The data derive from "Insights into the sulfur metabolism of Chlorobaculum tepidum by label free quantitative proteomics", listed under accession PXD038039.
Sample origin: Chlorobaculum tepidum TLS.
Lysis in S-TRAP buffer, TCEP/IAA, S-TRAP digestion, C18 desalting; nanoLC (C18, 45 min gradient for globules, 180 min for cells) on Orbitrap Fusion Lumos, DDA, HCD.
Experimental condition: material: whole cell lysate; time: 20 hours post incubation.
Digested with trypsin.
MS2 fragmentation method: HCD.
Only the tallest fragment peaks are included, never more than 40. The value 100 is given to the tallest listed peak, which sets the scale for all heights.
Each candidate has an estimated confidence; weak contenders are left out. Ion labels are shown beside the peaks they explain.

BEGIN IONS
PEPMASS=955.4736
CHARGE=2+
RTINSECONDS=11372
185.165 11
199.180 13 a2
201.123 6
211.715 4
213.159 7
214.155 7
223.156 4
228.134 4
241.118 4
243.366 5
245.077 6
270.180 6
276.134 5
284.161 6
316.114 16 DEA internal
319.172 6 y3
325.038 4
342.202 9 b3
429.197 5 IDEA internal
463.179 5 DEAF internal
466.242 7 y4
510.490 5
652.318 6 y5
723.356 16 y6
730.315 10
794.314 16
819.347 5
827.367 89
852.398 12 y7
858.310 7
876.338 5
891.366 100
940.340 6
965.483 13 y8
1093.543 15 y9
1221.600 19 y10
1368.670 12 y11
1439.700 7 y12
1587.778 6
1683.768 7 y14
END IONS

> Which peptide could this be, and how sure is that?
1. LIDEAFQQLEAWFSGR [99%]